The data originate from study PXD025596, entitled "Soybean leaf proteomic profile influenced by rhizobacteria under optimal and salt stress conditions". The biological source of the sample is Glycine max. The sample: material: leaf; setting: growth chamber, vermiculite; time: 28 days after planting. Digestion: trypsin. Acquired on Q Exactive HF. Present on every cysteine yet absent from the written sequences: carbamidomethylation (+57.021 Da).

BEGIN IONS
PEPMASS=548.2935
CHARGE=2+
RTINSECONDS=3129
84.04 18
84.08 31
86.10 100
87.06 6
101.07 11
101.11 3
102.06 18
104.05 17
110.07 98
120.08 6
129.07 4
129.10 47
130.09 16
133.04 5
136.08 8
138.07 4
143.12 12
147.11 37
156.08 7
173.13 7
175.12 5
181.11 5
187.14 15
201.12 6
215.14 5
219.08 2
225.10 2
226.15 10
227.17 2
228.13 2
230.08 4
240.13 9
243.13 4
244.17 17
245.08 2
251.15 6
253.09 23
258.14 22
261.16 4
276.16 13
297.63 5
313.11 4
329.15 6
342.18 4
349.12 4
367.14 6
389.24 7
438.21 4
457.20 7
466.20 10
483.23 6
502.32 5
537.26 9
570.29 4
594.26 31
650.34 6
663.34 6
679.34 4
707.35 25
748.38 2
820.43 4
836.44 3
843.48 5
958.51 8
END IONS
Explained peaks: 147.11 = y1 +K; 276.16 = y2 +E; 389.24 = y3 +L; 502.32 = y4 +I; 843.48 = y7 +NVQ; 958.51 = y8 +D; 253.09 = b2 +HD; 367.14 = b3 +N; 466.20 = b4 +V; 594.26 = b5 +Q; 297.63 = b5^2; 707.35 = b6 +I; 820.43 = b7 +L; 129.10 = y1-H2O; 130.09 = y1-NH3; 258.14 = y2-H2O; 349.12 = b3-H2O; 225.10 = a2; 438.21 = a4; 215.14 = internal-LE-CO; 227.17 = internal-IL; 228.13 = internal-VQ; 230.08 = internal-DN; 243.13 = internal-LE; 329.15 = internal-DNV; 342.18 = internal-NVQ; 457.20 = internal-DNVQ; 84.04 = E-H2O immonium; 84.08 = K-NH3 immonium; 86.10 = L/I immonium; 87.06 = N immonium; 101.07 = Q immonium; 101.11 = K immonium; 102.06 = E immonium; 110.07 = H immonium
Peptide: HDNVQILEK (99%)
Mass error: +0.4 ppm; Explained intensity: 75%; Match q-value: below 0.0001; Measured neutral mass: 1094.572 Da